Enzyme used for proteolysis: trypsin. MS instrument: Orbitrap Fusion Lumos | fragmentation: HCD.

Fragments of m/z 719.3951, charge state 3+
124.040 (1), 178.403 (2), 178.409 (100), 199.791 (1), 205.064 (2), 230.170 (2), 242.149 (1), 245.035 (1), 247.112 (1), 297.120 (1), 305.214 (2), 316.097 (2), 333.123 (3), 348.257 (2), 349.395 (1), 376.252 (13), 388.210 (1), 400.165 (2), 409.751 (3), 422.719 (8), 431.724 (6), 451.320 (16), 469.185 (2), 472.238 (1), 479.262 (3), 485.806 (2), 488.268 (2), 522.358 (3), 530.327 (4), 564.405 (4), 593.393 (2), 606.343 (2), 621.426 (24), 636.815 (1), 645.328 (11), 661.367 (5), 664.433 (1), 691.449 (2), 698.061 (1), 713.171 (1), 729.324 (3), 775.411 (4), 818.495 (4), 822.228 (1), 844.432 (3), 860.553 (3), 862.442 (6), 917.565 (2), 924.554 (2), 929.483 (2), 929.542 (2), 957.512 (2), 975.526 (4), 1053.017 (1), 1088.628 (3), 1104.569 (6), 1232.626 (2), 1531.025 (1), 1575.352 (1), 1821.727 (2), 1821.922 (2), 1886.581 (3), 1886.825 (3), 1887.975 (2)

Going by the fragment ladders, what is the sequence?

The precursor ion (m/z 719.3951, charge 3+) has a neutral mass of 2155.163 Da.

Reading from the C-terminal end, the y series starts at water plus a proton (19.018):
y1 451.320: +432.302 = K(+304.21)
y2 564.405: +113.085 = L/I
y3 621.426: +57.021 = G
y ion 924.554: +303.128 = a gap (could be M(+15.99) + R, in either order)
Delta mass, final y ion to intact peptide (MH+): 1231.62 = a gap (residues unknown)

b series read N-terminus first; origin at a proton (1.007):
b1 376.252: +375.245 = A with the terminal +304.21
b3 530.327: +154.075 = a gap (could be G + P, in either order)
b4 661.367: +131.040 = M
b5 775.411: +114.044 = N
b6 862.442: +87.031 = S
b7 975.526: +113.084 = L/I
b8 1104.569: +129.043 = E
b9 1232.626: +128.057 = Q

Together the steps give (+304.21)-A{154.075}MNSLEQ{303.128}GLK(+304.21), with each open stretch written as its mass. L stands for leucine or isoleucine, which have the same mass.

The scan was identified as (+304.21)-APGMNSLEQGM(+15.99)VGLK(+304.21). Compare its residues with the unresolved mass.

154.075 Da is PG, whose residues add up to 154.074.
303.128 Da is GM(+15.99)V, whose residues add up to 303.125.
Peptide mass: 2155.163 Da (calculated).

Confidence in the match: 99%
Annotation:
* 621.426 = y3
* 451.320 = y1
* 376.252 = b1
* 862.442 = b6
* 1104.569 = b8
* 661.367 = b4
* 775.411 = b5
* 564.405 = y2
* 530.327 = b3
* 975.526 = b7
* 860.553 = y6-CH4SO
* 333.123 = int MNS
* 844.432 = b6-H2O
* 305.214 = intact tag
* 400.165 = int PGMN
* 957.512 = b7-H2O
* 924.554 = y6
* 1232.626 = b9
* 348.257 = a1
* 698.061 = precursor-CH4SO 3+